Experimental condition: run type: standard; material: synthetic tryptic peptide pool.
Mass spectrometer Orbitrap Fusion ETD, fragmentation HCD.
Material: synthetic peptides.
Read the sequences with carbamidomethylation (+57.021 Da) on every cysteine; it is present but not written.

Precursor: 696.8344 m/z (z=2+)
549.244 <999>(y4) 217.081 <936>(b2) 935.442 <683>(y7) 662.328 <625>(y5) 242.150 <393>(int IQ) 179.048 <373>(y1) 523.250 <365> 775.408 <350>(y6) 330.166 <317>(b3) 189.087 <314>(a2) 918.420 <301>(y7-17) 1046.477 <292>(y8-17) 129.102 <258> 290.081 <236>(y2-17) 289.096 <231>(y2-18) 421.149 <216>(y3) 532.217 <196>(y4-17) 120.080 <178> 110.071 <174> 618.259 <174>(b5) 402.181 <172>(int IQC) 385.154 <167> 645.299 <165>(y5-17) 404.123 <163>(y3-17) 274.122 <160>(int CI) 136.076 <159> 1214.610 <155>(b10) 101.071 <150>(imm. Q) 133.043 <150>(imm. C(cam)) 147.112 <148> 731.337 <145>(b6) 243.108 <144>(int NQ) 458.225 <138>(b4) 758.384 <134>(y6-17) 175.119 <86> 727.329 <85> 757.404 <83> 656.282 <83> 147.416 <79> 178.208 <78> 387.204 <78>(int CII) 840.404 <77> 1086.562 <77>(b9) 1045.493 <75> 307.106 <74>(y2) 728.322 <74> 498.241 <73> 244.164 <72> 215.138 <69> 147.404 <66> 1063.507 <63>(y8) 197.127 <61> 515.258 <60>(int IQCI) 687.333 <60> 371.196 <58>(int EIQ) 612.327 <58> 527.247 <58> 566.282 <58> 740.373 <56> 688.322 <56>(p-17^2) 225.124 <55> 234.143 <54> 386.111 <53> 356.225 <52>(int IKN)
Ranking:
- SEIQCIIKNQC 99%
PTMs: only the fixed ones
Chemical formula: C56H97N17O20S2
Calculated mass: 1391.6537 Da
Mass error: +0.4 ppm
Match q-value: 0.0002
Termini: one end was not made by the enzyme